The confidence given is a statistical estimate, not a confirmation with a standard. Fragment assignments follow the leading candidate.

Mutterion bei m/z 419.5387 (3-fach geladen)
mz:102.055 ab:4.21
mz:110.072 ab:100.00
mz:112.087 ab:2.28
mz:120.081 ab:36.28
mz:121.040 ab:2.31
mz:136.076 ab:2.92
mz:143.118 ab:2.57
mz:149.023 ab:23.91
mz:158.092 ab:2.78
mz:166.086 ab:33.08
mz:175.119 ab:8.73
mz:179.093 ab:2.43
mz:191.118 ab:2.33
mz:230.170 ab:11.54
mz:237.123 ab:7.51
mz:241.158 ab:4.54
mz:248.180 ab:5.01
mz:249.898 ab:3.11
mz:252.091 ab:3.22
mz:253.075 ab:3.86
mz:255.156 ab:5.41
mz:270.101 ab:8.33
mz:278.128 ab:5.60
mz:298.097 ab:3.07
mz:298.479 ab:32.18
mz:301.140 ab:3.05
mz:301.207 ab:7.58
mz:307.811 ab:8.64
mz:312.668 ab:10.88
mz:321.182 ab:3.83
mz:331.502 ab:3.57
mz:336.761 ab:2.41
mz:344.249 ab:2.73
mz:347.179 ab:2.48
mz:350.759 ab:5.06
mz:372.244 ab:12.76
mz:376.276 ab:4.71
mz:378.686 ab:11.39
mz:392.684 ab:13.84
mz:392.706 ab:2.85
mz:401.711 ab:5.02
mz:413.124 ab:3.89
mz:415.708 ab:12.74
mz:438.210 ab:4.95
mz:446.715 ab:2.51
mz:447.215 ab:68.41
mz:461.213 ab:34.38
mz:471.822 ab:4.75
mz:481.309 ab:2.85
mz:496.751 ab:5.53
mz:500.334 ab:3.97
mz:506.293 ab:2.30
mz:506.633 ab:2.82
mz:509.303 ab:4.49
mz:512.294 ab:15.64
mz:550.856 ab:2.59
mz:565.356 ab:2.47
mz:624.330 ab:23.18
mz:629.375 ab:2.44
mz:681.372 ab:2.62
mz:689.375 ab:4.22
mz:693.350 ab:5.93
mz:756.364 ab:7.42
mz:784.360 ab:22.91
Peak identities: 110.072 imm(H), 120.081 imm(F), 461.213 b6++, 166.086 y1, 624.330 b4, 784.360 b5, 392.684 b5++, 372.244 b2, 230.170 whole tag, 312.668 b4++, 270.101 int(C(cam)H-CO), 301.207 b1, 237.123 y2, 756.364 a5, 255.156 b3++, 509.303 b3, 413.124 int(HDC(cam)), 298.097 int(C(cam)H), 481.309 a3, 344.249 a2
Candidates, best first:
1. (tmt)-AAHDC(cam)HVAF (firm)
PTMs: a TMT 6/10/11-plex tag on the N-terminus and carbamidomethylation on C5 | Molecular formula: C52[13C]4H82N15[15N]O15S | Precursor mass error: -2.2 ppm | From protein: Farnesoic acid O-methyltransferase (FAMeT, D0ENM5) | Protein positions: 33-41 | Measured neutral mass: 1255.594 Da | Cleavage: one end was not made by the enzyme | Order not fixed by the main ion series: none

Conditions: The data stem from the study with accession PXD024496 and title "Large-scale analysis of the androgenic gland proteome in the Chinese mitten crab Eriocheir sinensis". Sample species: Eriocheir sinensis. Sample details: material: androgenic gland. Peptides were produced with trypsin as the protease. Instrument: Q Exactive HF; fragmentation: HCD.